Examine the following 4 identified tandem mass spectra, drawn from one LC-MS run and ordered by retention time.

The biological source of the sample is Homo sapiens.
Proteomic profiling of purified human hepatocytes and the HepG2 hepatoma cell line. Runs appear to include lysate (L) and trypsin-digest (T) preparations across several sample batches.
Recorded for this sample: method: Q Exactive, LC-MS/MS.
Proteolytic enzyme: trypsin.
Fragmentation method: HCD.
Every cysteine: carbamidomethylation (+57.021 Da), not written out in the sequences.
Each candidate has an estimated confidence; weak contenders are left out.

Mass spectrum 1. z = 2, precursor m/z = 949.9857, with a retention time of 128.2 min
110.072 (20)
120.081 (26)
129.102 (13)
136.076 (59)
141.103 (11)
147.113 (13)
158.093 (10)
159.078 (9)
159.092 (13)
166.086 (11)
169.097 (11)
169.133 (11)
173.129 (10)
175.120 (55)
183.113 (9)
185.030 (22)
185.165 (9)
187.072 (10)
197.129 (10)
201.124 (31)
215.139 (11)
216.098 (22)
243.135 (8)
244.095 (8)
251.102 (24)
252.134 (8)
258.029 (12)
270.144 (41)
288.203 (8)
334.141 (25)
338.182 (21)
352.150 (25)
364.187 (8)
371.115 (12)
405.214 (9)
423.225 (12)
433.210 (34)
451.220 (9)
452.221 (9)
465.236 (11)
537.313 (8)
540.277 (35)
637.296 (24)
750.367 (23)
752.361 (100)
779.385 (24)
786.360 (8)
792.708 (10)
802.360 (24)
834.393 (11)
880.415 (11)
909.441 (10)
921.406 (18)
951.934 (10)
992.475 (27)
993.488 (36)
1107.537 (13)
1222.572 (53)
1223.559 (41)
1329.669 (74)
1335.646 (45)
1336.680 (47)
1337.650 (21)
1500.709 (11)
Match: VTSYIIN[Deamidated]NLQPDTTYR (0.90); VTSYIINN[Deamidated]LQPDTTYR (0.10)
The peaks do not settle the modification site.
Formula: C84H131N21O29
Precursor mass error: +7.7 ppm
Share of listed intensity explained: 51%
Cleavages seen: 11 of 15
Peak annotations (best match): 136.08 Y immonium | 158.09 y1-17 | 173.13 a2 | 175.12 y1 | 183.11 b2-18 | 201.12 b2 | 251.10 SY internal | 270.14 b3-18 | 334.14 TSY-18 internal | 338.18 y2 | 352.15 TSY internal | 364.19 SYI internal | 423.23 a4 | 433.21 b4-18 | 451.22 b4 | 465.24 TSYI internal | 540.28 y4 | 637.30 y5-18 | 752.36 y6 | 880.42 y7 | 993.49 y8 | 1107.54 y9 | 1222.57 y10 | 1335.65 y11

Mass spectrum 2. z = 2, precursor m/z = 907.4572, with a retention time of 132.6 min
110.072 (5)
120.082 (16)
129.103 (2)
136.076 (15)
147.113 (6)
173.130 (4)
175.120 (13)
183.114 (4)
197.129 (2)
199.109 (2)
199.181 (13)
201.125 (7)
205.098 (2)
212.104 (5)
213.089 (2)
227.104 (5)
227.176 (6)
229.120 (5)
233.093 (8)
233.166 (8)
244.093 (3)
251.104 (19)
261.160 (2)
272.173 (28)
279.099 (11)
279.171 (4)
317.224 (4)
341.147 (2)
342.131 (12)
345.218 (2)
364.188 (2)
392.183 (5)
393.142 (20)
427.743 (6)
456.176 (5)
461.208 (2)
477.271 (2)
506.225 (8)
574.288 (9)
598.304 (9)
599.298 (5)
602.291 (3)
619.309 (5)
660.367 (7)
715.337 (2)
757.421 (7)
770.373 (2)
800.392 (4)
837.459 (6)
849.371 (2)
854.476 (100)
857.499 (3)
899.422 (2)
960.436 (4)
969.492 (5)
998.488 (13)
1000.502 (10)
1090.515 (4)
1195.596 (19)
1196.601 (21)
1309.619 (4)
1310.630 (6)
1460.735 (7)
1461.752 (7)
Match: LLNYN[Deamidated]PEDPPGSEVLR (0.90); LLN[Deamidated]YNPEDPPGSEVLR (0.10)
The peaks do not settle the modification site.
Formula: C80H124N20O28
Precursor mass error: +5.8 ppm
Share of listed intensity explained: 63%
Cleavages seen: 8 of 15
Peak annotations (best match): 136.08 Y immonium | 175.12 y1 | 199.11 PE-28 internal | 199.18 a2 | 201.13 EV-28 internal | 213.09 N[Deamidated]P internal | 227.10 PE internal | 227.18 b2 | 229.12 EV internal | 251.10 YN[Deamidated]-28 internal | 279.10 YN[Deamidated] internal | 342.13 N[Deamidated]PE internal | 393.14 NYN[Deamidated] internal | 427.74 y8(2+) | 506.23 LNYN[Deamidated] internal | 598.30 y11(2+) | 602.29 b5-17 | 619.31 b5 | 660.37 y6 | 757.42 y7 | 837.46 y8-17 | 854.48 y8 | 960.44 b8 | 969.49 y9 | 1195.60 y11 | 1196.60 y11 13C | 1310.63 y12

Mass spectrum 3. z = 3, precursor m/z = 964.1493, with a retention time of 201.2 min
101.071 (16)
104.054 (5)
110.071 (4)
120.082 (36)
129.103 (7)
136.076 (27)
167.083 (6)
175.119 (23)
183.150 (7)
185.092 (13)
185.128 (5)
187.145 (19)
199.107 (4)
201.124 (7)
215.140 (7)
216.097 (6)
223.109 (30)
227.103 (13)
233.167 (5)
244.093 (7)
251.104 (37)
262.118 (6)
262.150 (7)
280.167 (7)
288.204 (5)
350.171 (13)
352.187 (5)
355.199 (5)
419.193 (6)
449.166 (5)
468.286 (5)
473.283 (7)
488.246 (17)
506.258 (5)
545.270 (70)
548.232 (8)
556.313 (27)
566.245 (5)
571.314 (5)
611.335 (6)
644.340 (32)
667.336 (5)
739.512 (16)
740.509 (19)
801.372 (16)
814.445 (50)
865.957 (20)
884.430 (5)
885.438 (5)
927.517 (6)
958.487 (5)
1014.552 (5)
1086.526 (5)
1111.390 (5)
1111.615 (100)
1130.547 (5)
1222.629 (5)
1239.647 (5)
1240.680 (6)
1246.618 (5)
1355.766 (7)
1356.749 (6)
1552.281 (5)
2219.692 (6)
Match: SYVSEPELATLSGDMAQPSLGLVGPESR (0.90)
Formula: C124H200N32O45S
Precursor mass error: +6.7 ppm
Share of listed intensity explained: 68%
Cleavages seen: 12 of 27
Peak annotations: 101.07 Q immonium | 104.05 M immonium | 136.08 Y immonium | 167.08 PS-18 internal | 175.12 y1 | 185.09 PS internal | 185.13 LA internal | 187.15 TL-28 internal | 199.11 EP-28 internal | 201.12 LS internal | 215.14 TL internal | 223.11 a2 | 227.10 EP internal | 251.10 b2 | 262.15 y2 | 350.17 b3 | 355.20 PSLG internal | 419.19 b4-18 | 488.25 y4 | 545.27 y5 | 548.23 b5-18 | 556.31 y11(2+) | 566.25 b5 | 611.34 y12-18(2+) | 644.34 y6 | 814.45 y8 | 927.52 y9 | 1014.55 y10 | 1111.62 y11 | 1222.63 y12-17

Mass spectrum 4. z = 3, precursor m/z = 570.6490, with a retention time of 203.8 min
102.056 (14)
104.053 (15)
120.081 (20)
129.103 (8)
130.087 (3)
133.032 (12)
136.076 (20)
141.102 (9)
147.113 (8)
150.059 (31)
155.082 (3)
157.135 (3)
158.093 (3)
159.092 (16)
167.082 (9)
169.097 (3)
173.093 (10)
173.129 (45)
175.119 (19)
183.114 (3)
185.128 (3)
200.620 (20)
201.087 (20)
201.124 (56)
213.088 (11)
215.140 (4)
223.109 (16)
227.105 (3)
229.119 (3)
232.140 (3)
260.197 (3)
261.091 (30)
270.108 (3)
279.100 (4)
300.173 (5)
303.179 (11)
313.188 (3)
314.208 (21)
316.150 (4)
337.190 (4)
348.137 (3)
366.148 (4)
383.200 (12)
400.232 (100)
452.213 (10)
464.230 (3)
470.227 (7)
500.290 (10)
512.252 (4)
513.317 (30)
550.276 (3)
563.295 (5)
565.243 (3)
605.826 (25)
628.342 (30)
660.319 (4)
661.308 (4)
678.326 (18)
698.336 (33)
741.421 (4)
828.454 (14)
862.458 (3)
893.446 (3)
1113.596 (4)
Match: TVLWPN[Deamidated]GLSLDIPAGR (0.99)
Formula: C78H124N20O23
Precursor mass error: +6.0 ppm
Share of listed intensity explained: 58%
Cleavages seen: 12 of 15
Peak annotations: 141.10 PA-28 internal | 158.09 y1-17 | 159.09 W immonium | 169.10 PA internal | 173.13 a2 | 175.12 y1 | 183.11 b2-18 | 200.62 y4(2+) | 201.12 b2 | 213.09 PN[Deamidated] internal | 229.12 LD internal | 232.14 y2 | 270.11 PN[Deamidated]G internal | 300.17 LW internal | 303.18 y3 | 314.21 b3 | 316.15 SLD internal | 383.20 y4-17 | 400.23 y4 | 470.23 PN[Deamidated]GLS internal | 500.29 b4 | 512.25 LWPN[Deamidated] internal | 513.32 y5 | 605.83 y12(2+) | 628.34 y6 | 741.42 y7 | 828.45 y8 | 1113.60 y11